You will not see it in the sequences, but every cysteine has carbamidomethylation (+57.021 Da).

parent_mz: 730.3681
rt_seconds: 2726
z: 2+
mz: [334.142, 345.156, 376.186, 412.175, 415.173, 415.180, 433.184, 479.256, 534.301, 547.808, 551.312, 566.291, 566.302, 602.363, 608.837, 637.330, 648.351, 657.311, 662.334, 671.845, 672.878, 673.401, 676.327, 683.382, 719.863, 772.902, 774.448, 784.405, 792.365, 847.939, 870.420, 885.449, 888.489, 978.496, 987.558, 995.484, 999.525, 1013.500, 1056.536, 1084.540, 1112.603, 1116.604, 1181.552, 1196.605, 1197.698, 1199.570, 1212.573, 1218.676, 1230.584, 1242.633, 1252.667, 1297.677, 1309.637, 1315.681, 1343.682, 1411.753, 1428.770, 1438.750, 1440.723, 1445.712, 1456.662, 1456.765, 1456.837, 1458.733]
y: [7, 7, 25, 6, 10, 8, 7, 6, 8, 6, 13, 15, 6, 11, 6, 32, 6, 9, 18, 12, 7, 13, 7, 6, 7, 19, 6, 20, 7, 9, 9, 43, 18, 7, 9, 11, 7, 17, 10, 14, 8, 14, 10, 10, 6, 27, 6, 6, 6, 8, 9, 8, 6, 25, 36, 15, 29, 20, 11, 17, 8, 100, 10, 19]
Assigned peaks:
y4 479.256
y5 566.291
y6 637.330
y7 784.405
y8 885.449
y9 1013.500
y10 1084.540
y11 1199.570
b3 376.186
b6 676.327
y9-H2O 995.484
y11-H2O 1181.552
int. FDA 334.142
ID: LFDAQTFASGFQK
ID confidence: 0.99
Other candidates: -
Precursor error: +5.0 ppm
Intensity explained: 27%
Bond coverage: 8 of 12
Measured neutral mass: 1458.722 Da
Stretches of unproven order: L1-F2, G10-K13

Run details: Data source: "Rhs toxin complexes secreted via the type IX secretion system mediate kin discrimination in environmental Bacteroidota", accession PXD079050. The sample was sourced from Chryseobacterium nematophagum. Conditions of this sample: material: culture supernatant (secreted proteins); time: overnight culture; extract: TCA precipitation. Proteins were subjected to digestion with trypsin. Recorded on timsTOF HT.